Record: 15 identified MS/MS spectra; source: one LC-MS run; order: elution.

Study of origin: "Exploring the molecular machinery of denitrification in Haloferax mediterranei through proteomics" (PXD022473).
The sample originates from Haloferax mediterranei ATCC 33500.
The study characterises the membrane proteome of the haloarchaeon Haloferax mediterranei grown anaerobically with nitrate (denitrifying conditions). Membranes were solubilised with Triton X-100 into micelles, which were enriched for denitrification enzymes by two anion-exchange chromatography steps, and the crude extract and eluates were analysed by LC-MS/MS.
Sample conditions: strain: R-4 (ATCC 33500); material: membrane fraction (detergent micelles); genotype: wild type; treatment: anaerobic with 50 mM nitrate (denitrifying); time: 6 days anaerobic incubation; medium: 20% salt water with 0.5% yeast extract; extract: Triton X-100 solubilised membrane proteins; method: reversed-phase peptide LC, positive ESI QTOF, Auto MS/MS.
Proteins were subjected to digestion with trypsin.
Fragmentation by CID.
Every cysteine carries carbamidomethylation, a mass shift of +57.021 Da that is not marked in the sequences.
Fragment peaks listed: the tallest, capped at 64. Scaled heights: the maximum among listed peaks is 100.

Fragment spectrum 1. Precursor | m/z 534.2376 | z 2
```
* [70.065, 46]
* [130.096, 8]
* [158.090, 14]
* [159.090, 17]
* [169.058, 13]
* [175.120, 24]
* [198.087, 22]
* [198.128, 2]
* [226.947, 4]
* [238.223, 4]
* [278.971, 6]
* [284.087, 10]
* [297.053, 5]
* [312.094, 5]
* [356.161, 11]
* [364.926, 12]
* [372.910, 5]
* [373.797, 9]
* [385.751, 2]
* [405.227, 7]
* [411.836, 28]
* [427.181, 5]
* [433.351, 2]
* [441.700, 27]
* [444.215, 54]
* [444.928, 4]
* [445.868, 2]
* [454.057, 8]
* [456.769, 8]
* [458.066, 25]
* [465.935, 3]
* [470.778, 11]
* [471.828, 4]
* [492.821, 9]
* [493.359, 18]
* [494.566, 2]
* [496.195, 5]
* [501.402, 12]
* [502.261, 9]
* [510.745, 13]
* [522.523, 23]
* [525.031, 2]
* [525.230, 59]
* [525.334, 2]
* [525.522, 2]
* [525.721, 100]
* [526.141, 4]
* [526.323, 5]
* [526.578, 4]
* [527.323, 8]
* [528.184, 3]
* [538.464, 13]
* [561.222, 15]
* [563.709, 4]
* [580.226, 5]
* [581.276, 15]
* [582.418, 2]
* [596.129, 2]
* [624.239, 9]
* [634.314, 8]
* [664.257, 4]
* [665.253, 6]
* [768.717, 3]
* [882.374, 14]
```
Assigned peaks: 70.065 imm(P); 158.090 a2; 159.090 imm(W); 169.058 b2-NH3; 175.120 y1; 284.087 b3-NH3; 441.700 y7^2+; 444.215 y4; 496.195 int GDWH; 525.230 precursor-H2O^2+; 525.721 precursor-NH3^2+; 581.276 y5; 624.239 b5; 664.257 b6-NH3; 882.374 y7
Candidates:
1. QGDWHGPDR - 85%
PTMs: none
Precursor error: +2.4 ppm
Bonds covered: 4 of 8
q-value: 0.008
Taxon: Haloferax mediterranei

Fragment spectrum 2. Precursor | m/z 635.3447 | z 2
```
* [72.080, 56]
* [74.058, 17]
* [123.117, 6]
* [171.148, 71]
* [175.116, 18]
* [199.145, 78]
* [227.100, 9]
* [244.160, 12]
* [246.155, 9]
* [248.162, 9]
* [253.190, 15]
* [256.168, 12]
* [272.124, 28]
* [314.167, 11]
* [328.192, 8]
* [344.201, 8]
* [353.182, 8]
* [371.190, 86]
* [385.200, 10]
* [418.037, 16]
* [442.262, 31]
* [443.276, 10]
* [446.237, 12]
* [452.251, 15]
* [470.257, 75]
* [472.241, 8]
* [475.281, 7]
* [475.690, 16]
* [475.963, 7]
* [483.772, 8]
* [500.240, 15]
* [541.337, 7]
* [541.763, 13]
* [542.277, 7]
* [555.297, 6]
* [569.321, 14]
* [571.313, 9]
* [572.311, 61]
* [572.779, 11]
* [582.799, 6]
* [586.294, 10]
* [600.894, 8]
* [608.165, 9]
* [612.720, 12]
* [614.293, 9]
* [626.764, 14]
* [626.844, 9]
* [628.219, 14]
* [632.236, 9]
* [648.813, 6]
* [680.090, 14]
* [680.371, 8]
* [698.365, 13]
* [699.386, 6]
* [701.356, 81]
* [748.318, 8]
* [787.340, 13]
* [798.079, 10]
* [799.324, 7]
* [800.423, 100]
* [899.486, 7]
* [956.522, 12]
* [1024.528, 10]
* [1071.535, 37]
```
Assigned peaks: 72.080 imm(V); 74.058 imm(T); 171.148 a2; 175.116 y1; 199.145 b2; 227.100 int EP; 246.155 y2; 272.124 int VDG; 314.167 b3; 353.182 b4-H2O; 371.190 b4; 442.262 a5; 452.251 b5-H2O; 470.257 b5; 569.321 b6; 572.311 y6; 698.365 b7; 701.356 y7; 800.423 y8; 899.486 y9; 956.522 y10; 1024.528 b11; 1071.535 y11
Candidates:
1. VVDGVVEPGTAAR - 99%
PTMs: none
Precursor error: +1.9 ppm
Bonds covered: 8 of 12
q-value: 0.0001
Taxon: Haloferax mediterranei

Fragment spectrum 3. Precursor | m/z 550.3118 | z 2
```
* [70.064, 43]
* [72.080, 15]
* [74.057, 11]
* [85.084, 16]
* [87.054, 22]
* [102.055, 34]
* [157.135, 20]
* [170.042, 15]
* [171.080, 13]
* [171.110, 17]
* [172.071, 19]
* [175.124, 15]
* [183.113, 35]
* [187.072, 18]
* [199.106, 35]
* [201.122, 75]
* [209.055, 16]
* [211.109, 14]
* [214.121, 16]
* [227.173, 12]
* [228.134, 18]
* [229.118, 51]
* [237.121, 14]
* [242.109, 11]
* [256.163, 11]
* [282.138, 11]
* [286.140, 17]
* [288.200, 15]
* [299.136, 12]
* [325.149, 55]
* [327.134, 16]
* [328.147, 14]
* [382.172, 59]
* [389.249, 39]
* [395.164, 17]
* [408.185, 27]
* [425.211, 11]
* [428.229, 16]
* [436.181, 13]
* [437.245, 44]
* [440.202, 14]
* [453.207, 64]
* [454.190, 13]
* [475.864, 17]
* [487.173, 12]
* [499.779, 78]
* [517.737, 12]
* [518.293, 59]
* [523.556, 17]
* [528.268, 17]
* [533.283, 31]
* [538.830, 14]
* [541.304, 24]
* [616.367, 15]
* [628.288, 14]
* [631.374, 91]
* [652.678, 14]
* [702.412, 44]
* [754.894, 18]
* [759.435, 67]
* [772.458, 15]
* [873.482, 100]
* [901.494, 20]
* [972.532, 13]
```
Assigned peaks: 70.064 imm(P); 72.080 imm(V); 102.055 imm(E); 171.110 a2; 199.106 b2; 328.147 b3; 499.779 y10^2+; 541.304 precursor-H2O^2+; 616.367 y6; 772.458 y8; 901.494 y9
Candidates:
1. TPEGVVLAADK - 90%
PTMs: none
Precursor error: +15.4 ppm
Bonds covered: 4 of 10
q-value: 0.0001
Taxon: Haloferax mediterranei

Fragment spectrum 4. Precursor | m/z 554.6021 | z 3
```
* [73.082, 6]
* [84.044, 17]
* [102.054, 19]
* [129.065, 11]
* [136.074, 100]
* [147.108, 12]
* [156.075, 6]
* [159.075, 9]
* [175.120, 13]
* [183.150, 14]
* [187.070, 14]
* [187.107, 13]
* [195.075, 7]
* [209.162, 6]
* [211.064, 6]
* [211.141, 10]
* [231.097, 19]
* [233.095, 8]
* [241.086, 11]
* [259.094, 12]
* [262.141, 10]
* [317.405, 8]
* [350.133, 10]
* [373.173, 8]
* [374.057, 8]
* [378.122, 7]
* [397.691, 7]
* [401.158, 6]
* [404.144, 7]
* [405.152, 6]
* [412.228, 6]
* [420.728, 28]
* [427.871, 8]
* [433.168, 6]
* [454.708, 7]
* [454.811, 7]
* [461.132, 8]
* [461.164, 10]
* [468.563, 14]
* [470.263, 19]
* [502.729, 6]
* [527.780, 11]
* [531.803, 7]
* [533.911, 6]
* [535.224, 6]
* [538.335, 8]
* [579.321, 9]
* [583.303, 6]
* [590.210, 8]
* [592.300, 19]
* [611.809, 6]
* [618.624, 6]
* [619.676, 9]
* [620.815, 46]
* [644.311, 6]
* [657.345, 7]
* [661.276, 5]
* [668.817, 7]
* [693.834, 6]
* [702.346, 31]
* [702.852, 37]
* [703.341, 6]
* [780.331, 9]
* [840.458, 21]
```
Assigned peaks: 84.044 imm(E-H2O); 102.054 a1; 136.074 imm(Y); 159.075 int GE-CO; 187.070 int GE; 231.097 a2; 241.086 b2-H2O; 259.094 b2; 262.141 y2; 350.133 int EYG; 404.144 b3-H2O; 420.728 y7^2+; 461.164 b4-H2O; 468.563 y12^3+; 470.263 y8^2+; 527.780 y9^2+; 579.321 int PLRPD; 583.303 y10-H2O^2+; 590.210 b5-H2O; 592.300 y10^2+; 611.809 y11-H2O^2+; 620.815 y11^2+; 693.834 y12-NH3^2+; 702.346 y12^2+; 702.852 y12^2+ isotope; 840.458 y7
Candidates:
1. EEYGEDVPLRPDDK - 90%
PTMs: none
Precursor error: +15.9 ppm
Bonds covered: 7 of 13
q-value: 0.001
Taxon: Haloferax mediterranei

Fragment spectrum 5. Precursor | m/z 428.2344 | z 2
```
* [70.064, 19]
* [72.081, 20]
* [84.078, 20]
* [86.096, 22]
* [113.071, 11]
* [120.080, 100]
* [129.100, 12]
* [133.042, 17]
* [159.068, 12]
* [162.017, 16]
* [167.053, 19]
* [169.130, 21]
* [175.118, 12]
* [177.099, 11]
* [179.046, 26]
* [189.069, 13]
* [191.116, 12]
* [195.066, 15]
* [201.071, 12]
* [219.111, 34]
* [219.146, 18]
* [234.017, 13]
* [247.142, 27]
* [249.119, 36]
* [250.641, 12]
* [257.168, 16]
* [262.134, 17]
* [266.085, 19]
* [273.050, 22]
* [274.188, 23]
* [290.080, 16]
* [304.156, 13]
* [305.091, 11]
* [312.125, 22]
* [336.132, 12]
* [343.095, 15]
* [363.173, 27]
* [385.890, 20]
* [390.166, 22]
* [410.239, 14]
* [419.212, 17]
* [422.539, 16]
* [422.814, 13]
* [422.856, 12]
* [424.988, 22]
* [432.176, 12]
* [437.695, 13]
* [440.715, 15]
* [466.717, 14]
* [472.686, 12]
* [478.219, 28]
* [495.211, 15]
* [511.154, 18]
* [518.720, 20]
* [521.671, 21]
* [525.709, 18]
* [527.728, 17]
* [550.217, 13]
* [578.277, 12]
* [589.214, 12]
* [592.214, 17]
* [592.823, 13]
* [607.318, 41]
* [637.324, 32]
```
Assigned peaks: 72.081 imm(V); 86.096 imm(L/I); 175.118 y1; 274.188 y2
Candidates:
1. [Gln->pyro-Glu]-QLLDEVR - 85%
PTMs: cyclisation to pyroglutamate on the N-terminus
Precursor error: +5.2 ppm
Bonds covered: 2 of 6
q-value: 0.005
Taxon: Haloferax mediterranei

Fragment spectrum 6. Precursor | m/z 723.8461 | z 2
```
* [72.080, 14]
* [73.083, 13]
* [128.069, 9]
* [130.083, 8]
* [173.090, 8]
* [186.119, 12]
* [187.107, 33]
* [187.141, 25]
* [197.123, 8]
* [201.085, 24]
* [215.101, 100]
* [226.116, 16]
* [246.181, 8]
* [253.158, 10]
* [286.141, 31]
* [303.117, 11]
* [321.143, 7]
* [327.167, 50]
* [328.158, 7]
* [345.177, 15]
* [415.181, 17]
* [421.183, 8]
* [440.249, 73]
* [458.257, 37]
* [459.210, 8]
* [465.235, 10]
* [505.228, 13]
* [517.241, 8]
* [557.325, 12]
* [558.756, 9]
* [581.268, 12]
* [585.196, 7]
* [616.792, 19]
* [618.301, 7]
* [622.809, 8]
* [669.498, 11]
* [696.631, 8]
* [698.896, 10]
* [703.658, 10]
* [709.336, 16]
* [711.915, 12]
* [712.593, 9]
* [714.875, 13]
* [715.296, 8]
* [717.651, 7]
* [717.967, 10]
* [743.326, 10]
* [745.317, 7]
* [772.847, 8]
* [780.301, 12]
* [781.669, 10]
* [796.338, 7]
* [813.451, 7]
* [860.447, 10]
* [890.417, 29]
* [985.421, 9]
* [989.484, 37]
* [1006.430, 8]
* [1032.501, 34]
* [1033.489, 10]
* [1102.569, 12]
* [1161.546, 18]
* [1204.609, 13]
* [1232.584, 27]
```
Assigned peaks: 72.080 imm(V); 187.107 a2; 215.101 b2; 246.181 y2; 286.141 b3; 415.181 b4; 581.268 y10^2+; 616.792 y11^2+; 860.447 y7; 1032.501 y9; 1161.546 y10; 1232.584 y11
Candidates:
1. DVAEDGWDVDVVK - 90%
PTMs: none
Precursor error: +7.1 ppm
Bonds covered: 5 of 12
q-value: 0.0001
Taxon: Haloferax mediterranei

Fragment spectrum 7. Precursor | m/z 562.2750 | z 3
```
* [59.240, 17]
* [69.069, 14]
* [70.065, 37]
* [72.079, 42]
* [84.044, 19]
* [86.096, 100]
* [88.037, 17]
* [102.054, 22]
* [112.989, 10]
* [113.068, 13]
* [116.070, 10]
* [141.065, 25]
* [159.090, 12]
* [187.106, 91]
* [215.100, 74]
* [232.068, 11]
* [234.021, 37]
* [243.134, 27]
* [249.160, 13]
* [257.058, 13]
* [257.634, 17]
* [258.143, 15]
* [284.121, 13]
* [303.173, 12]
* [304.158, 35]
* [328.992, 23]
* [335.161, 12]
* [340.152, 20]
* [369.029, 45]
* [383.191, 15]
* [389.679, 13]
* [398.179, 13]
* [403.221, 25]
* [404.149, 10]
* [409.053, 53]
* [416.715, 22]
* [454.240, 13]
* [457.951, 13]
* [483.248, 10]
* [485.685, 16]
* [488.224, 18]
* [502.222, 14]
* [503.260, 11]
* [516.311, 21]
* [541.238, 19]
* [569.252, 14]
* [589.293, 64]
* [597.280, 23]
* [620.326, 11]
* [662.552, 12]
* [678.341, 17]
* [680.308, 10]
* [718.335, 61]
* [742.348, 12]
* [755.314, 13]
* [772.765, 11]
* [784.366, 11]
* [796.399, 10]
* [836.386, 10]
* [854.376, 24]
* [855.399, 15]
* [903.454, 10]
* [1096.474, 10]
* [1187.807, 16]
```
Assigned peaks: 70.065 imm(P); 72.079 imm(V); 84.044 imm(E-H2O); 86.096 imm(L/I); 88.037 a1; 102.054 imm(E); 187.106 a2; 215.100 b2; 257.634 y4-H2O^2+; 284.121 int DPA; 304.158 y2; 383.191 int VDPA; 403.221 y3; 589.293 y5; 597.280 b6; 678.341 y13^2+; 718.335 y6; 836.386 b9-H2O; 854.376 b9
Candidates:
1. DVDPAVADALEGEVER - 90%
PTMs: none
Precursor error: +4.7 ppm
Bonds covered: 8 of 15
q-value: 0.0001
Taxon: Haloferax mediterranei

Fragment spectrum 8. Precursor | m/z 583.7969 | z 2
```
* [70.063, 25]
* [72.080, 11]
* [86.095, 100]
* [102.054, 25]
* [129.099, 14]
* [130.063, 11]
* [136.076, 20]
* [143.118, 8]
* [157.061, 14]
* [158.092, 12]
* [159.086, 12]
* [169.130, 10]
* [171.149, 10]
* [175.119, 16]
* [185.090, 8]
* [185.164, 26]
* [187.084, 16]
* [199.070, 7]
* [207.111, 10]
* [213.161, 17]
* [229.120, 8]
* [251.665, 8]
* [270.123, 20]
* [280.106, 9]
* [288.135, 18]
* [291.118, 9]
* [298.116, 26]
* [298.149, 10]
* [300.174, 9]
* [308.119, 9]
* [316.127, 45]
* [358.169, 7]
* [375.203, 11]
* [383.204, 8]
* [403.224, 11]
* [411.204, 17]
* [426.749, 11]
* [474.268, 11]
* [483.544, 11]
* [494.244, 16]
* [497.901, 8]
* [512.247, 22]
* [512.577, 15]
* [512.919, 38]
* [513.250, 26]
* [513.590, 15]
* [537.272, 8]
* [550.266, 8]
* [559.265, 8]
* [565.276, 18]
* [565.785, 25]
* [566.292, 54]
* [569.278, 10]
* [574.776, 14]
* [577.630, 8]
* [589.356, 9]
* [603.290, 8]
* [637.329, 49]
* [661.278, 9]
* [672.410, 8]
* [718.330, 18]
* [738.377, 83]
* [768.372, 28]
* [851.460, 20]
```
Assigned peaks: 86.095 imm(L/I); 102.054 a1; 136.076 imm(Y); 158.092 y1-NH3; 175.119 y1; 229.120 int LD; 288.135 a2; 298.116 b2-H2O; 316.127 b2; 411.204 b3-H2O; 512.247 b4-H2O; 566.292 y4; 637.329 y5; 738.377 y6; 851.460 y7
Candidates:
1. EWLTAYLDR - 99%
PTMs: none
Precursor error: +2.1 ppm
Bonds covered: 5 of 8
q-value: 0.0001
Taxon: Haloferax mediterranei

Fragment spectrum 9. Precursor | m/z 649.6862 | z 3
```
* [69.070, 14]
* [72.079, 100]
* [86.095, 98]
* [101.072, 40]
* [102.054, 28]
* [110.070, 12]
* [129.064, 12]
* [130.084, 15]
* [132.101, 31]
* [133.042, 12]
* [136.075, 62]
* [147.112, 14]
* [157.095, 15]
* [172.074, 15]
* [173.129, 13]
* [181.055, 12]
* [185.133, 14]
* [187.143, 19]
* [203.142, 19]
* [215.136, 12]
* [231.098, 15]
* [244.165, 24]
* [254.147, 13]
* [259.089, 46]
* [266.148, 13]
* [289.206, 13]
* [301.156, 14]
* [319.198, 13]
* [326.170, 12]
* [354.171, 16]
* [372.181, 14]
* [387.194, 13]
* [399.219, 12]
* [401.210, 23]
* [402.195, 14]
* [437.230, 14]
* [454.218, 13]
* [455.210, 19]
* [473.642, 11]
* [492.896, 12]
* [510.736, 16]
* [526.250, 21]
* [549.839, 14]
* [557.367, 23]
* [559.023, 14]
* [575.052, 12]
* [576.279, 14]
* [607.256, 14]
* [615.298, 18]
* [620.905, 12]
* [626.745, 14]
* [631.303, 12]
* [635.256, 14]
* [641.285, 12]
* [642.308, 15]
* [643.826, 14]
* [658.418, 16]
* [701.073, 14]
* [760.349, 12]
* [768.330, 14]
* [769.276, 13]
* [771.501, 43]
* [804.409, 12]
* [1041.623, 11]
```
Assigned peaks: 72.079 imm(V); 86.095 imm(L/I); 101.072 imm(Q); 102.054 a1; 130.084 y1-NH3; 136.075 imm(Y); 147.112 y1; 231.098 a2; 244.165 y2; 259.089 b2; 354.171 b3-H2O; 372.181 b3; 455.210 b4-H2O; 526.250 b5-H2O; 557.367 y5; 615.298 b6; 658.418 y6; 760.349 b7-H2O; 771.501 y7; 1041.623 y10
Candidates:
1. EEITAAYQNGVLTVTLPK - 99%
PTMs: none
Precursor error: +0.4 ppm
Bonds covered: 9 of 17
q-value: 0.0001
Taxon: Haloferax mediterranei

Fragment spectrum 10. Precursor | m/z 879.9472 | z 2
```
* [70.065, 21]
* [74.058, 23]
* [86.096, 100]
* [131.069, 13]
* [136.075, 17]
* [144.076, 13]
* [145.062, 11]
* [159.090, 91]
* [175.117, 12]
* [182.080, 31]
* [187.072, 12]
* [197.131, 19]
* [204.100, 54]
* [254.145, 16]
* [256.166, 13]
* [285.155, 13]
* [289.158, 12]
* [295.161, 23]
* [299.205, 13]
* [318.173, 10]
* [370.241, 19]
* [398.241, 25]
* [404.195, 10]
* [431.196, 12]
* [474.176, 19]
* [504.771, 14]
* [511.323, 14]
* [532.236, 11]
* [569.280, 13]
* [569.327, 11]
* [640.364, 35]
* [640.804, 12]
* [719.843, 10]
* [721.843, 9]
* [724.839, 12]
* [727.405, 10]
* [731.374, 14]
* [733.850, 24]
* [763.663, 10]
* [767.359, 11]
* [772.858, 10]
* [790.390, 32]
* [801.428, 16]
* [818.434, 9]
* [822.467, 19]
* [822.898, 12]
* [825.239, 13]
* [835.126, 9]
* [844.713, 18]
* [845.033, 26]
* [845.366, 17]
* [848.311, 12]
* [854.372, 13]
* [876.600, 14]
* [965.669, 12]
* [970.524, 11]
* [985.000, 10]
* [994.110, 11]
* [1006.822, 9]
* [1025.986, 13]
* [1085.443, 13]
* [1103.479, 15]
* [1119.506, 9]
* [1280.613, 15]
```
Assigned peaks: 86.096 imm(L/I); 187.072 y2-NH3; 204.100 y2; 256.166 b3; 398.241 b5; 511.323 b6; 640.364 b7; 727.405 b8; 822.467 b9-H2O; 1119.506 y10
Candidates:
1. AAIAALESLEQTDELNA - 90%
PTMs: none
Precursor error: +6.5 ppm
Bonds covered: 6 of 16
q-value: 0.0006
Taxon: Haloferax mediterranei

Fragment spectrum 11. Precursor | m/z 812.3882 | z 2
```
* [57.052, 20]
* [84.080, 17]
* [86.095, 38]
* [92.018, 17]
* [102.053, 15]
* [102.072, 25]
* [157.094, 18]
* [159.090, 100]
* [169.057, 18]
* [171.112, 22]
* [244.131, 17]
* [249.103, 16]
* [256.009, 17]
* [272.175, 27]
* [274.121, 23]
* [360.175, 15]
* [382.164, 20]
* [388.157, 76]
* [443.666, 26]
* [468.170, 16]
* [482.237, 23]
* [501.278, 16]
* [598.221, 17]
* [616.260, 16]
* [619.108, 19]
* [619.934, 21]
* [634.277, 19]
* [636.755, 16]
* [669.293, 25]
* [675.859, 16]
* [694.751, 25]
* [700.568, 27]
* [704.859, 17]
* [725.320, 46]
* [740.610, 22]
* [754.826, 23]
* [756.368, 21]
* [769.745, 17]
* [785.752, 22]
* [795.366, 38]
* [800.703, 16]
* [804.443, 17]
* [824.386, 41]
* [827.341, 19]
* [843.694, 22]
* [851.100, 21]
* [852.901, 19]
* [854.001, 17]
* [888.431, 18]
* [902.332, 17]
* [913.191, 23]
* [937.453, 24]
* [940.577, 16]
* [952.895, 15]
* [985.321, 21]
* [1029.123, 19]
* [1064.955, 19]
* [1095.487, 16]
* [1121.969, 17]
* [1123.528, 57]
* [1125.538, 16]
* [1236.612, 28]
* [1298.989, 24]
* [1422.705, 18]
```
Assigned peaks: 86.095 imm(L/I); 159.090 imm(W); 388.157 b3; 482.237 y4; 669.293 b6-H2O; 725.320 y6; 824.386 y7; 1123.528 y10; 1125.538 b10-NH3; 1236.612 y11; 1422.705 y12
Candidates:
1. NSWIDALVDQGYSR - 90%
PTMs: none
Precursor error: -4.3 ppm
Bonds covered: 6 of 13
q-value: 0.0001
Taxon: Haloferax mediterranei

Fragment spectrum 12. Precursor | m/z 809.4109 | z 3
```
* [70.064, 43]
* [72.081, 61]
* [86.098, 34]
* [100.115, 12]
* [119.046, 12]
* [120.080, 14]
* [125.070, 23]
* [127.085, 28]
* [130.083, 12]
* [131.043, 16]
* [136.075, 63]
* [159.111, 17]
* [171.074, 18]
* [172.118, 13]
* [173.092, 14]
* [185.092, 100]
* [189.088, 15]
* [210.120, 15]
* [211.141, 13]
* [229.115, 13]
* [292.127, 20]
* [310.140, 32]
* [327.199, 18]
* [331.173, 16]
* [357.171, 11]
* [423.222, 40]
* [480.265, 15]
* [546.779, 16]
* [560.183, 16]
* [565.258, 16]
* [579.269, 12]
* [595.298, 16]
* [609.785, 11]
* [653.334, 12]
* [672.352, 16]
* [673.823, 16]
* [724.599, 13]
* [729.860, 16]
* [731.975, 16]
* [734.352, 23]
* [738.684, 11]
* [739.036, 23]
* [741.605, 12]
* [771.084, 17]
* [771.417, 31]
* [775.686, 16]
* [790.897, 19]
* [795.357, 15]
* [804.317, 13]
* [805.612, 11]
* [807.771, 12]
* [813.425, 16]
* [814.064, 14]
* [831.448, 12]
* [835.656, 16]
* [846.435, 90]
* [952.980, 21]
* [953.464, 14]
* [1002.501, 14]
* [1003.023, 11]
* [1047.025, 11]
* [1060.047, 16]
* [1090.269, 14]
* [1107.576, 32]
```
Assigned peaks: 70.064 imm(P); 72.081 imm(V); 86.098 imm(L/I); 136.075 imm(Y); 185.092 a2; 292.127 b3-H2O; 310.140 b3; 423.222 b4; 480.265 y9^2+; 565.258 y5; 734.352 b13^2+; 790.897 b14^2+; 846.435 y8; 952.980 y17^2+; 1002.501 y18^2+; 1107.576 y20^2+
Candidates:
1. DPPLVEDRPDAVYLPAITEGMK - 90%
PTMs: none
Precursor error: -3.7 ppm
Bonds covered: 7 of 21
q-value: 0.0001

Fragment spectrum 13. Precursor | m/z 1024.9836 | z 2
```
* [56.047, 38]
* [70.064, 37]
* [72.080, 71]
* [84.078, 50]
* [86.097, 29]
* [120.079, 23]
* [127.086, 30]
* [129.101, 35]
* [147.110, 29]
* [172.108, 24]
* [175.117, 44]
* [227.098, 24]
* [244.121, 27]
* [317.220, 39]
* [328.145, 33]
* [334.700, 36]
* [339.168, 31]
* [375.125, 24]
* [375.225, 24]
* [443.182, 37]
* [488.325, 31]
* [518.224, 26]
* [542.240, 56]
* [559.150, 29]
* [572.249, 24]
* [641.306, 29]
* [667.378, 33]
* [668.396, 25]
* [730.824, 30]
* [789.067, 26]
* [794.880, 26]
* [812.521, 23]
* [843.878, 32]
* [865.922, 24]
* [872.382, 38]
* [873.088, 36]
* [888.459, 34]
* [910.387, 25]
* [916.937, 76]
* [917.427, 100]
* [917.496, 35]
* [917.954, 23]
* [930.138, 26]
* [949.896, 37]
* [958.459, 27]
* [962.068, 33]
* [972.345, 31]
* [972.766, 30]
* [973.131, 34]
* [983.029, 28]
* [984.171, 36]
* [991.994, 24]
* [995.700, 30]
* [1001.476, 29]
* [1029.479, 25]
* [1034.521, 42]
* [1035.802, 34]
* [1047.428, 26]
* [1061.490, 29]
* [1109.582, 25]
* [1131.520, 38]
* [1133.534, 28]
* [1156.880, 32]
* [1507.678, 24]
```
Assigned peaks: 70.064 imm(P); 72.080 imm(V); 86.097 imm(L/I); 120.079 imm(F); 129.101 y1-H2O; 147.110 y1; 317.220 y3; 443.182 b4; 542.240 b5; 641.306 b6; 794.880 y14-H2O^2+; 916.937 y16^2+; 917.427 b8; 1061.490 y9; 1507.678 y13
Candidates:
1. TDPEVVEFAHEFSEDLGK - 90%
PTMs: none
Precursor error: +7.4 ppm
Bonds covered: 8 of 17
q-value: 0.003
Taxon: Haloferax mediterranei

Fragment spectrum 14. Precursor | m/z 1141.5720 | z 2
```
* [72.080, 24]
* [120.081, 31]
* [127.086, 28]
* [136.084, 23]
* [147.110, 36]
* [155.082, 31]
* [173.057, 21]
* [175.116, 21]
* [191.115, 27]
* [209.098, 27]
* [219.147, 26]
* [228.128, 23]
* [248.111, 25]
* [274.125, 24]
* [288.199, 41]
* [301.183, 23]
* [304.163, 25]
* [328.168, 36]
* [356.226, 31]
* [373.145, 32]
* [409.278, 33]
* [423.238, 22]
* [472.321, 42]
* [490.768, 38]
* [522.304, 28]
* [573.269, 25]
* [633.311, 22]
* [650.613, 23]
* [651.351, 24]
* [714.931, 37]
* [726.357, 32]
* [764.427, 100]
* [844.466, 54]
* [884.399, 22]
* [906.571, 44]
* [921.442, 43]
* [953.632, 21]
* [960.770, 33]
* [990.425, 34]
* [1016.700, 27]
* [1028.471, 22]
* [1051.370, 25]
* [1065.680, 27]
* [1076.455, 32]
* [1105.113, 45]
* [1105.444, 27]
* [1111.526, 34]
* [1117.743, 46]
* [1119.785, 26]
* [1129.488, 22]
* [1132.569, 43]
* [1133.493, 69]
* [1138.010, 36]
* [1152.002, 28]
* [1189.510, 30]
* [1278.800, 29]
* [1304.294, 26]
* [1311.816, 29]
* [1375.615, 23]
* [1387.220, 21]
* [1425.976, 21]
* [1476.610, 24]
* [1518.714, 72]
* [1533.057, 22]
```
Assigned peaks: 72.080 imm(V); 120.081 imm(F); 175.116 y1; 288.199 y2; 423.238 b4; 472.321 y4; 522.304 b5; 651.351 b6; 764.427 b7; 844.466 y7; 921.442 y16-H2O^2+; 1132.569 precursor-H2O^2+; 1518.714 y13
Candidates:
1. HATLVELPFEEGDWADAILR - 90%
PTMs: none
Precursor error: -3.7 ppm
Bonds covered: 8 of 19
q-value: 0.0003
Taxon: Haloferax mediterranei

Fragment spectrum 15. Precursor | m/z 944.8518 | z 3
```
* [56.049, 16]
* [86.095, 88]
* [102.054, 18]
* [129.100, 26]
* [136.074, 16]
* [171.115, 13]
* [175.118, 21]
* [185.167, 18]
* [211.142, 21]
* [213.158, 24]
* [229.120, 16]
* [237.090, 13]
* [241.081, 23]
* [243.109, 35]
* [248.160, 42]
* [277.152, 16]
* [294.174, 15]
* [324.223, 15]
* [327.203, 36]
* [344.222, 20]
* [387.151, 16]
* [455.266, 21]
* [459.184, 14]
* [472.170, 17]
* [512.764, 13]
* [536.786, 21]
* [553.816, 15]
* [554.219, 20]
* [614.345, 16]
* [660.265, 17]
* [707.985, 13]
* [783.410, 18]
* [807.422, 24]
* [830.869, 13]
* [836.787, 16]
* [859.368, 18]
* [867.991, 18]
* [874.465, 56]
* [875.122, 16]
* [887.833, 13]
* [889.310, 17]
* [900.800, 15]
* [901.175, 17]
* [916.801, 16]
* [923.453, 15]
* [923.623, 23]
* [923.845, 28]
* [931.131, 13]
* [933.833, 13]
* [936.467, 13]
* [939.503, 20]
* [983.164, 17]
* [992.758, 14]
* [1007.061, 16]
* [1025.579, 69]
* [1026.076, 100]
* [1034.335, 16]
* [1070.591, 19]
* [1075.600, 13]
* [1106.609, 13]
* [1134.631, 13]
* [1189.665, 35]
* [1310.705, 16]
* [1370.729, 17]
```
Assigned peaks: 86.095 imm(L/I); 185.167 a2; 213.158 b2; 248.160 y2; 327.203 b3; 455.266 b4; 783.410 b7; 807.422 y17^2+; 1025.579 y21^2+; 1026.076 y21^2+ isotope; 1070.591 y10; 1106.609 b10; 1189.665 y24^2+; 1310.705 y26^2+; 1370.729 y14
Candidates:
1. LVNQNDVPLLIGSVGSGVSIAIHDSVTK - 90%
PTMs: none
Precursor error: -2.0 ppm
Bonds covered: 9 of 27
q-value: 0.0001